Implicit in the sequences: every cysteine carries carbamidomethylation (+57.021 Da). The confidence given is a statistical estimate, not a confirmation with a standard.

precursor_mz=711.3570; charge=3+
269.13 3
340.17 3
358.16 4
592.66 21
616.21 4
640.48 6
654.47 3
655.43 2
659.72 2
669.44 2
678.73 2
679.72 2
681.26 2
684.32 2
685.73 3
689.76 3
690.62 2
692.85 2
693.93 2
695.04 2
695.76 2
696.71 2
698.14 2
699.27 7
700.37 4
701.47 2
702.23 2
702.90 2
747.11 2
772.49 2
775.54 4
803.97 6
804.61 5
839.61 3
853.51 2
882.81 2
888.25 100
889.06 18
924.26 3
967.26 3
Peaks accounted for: 747.11 y19^2, 775.54 y20^2, 803.97 y21^2, 839.61 y22^2, 888.25 y23^2, 592.66 y23^3, 967.26 y25^2, 853.51 b11, 269.13 b4-H2O
Possible peptides:
1) AGASAPAGGGRPGAGPGAGGGGAGAVAR, 90%
Mods: none
Chemical formula: C86H142N34O30
Error: -6.5 ppm
Matched intensity: 59%
Cleavages seen: 7 of 27
Organism: Chlamydomonas reinhardtii
Precursor neutral mass: 2131.049 Da

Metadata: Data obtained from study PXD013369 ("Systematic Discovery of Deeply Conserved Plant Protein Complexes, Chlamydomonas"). The sample derives from Chlamydomonas reinhardtii. Sample details: run type: fraction series; strain: UTEX 2337 (cell wall-less); material: whole cells; extract: nuclear extract (CelLytic PN kit); method: size exclusion fractionation (BioSep-SEC-s4000), Orbitrap Fusion; fraction: 34. The digest was prepared with trypsin. Low-resolution MS/MS; allow 0.5 m/z on fragment masses.